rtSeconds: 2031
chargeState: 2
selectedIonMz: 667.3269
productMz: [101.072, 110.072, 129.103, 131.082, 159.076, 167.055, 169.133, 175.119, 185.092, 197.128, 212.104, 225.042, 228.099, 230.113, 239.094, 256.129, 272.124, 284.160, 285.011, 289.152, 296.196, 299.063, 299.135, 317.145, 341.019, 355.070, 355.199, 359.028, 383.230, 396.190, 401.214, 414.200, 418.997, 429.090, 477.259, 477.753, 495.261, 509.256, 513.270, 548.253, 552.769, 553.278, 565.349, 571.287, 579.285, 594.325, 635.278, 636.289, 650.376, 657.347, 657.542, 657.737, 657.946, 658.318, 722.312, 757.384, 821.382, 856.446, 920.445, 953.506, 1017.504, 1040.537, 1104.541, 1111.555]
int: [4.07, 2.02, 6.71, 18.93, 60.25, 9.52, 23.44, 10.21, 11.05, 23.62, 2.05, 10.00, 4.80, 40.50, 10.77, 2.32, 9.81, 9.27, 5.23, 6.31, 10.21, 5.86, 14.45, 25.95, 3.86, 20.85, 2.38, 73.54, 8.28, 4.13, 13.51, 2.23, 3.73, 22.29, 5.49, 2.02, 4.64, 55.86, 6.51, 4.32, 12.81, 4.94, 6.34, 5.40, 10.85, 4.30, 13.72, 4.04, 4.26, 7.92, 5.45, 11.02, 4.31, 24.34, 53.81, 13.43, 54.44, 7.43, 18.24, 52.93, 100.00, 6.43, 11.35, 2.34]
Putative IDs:
- SAASPVVSSM(ox)PER [0.99]
Formula: C54H92N16O21S | Calculated monoisotopic mass: 1332.6344 Da | Intensity explained: 75% | Cleavages seen: 10 of 12 | Protein: Protein SON (SON, P18583) | Location: 1766-1778 | Protein's organism: Homo sapiens | Precursor neutral mass: 1332.639 Da | Residues whose order the peaks leave open: S1-A2, P11-E12
Fragment assignments: a2 at 131.082, b2 at 159.076, internal PV-CO at 169.133, y1 at 175.119, internal SP at 185.092, internal PV at 197.128, b3-H2O at 212.104, b3 at 230.113, internal ASP at 256.129, internal SPV at 284.160, a4 at 289.152, internal PVV at 296.196, b4-H2O at 299.135, b4 at 317.145, internal ASPV at 355.199, internal SPVV at 383.230, b5-H2O at 396.190, y3 at 401.214, b5 at 414.200, y9-CH4SO++ at 477.259, b6-H2O at 495.261, y9++ at 509.256, b6 at 513.270, y4 at 548.253, y10++ at 552.769, y5-CH4SO at 571.287, y11-H2O++ at 579.285, b7-H2O at 594.325, y5 at 635.278, precursor-H2O++ at 658.318, y6 at 722.312, y7-CH4SO at 757.384, y7 at 821.382, y8-CH4SO at 856.446, y8 at 920.445, y9-CH4SO at 953.506, y9 at 1017.504, y10-CH4SO at 1040.537, y10 at 1104.541

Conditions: Sampled organism(s): Homo sapiens. Experimental condition: strain: HEK293T; material: cells. Proteins were digested with trypsin. Spectra were acquired by HCD fragmentation.